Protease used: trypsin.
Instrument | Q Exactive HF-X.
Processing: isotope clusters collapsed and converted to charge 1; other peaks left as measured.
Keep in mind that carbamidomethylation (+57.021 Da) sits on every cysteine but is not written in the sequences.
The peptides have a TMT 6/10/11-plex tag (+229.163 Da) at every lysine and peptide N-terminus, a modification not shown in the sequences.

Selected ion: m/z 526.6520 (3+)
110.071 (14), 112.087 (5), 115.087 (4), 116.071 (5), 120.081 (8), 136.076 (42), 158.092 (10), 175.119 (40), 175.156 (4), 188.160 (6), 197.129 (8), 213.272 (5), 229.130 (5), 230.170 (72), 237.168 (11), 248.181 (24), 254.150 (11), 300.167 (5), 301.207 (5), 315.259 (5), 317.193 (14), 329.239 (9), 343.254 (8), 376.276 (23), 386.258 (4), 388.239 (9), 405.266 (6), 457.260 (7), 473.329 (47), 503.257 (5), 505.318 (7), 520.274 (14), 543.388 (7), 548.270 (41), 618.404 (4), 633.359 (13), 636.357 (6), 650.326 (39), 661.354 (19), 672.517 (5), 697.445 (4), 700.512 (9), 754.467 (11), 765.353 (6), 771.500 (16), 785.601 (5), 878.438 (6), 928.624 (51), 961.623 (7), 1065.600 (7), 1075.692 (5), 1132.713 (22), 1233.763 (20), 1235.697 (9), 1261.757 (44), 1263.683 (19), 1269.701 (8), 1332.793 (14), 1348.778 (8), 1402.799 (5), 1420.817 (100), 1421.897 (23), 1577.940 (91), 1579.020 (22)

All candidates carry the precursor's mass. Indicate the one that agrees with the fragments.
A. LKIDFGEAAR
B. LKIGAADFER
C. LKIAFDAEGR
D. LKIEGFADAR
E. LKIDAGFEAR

Best fit: A
Matched fragment ions of the b and y series: 14 for A, 6 for B, 6 for C, 7 for D and 9 for E.

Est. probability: 99%
Identified fragments: 112.087 immonium R-NH3 | 120.081 immonium F | 158.092 y1-NH3 | 175.119 y1 | 229.130 y2-NH3 | 230.170 intact tag | 300.167 y3-NH3 | 315.259 a1 | 317.193 y3 | 343.254 b1 | 503.257 y5 | 650.326 y6 | 672.517 a2 | 700.512 b2 | 765.353 y7 | 785.601 a3 | 878.438 y8 | 928.624 b4 | 1075.692 b5 | 1132.713 b6 | 1233.763 a7 | 1235.697 y9 | 1261.757 b7 | 1332.793 b8 | 1577.940 precursor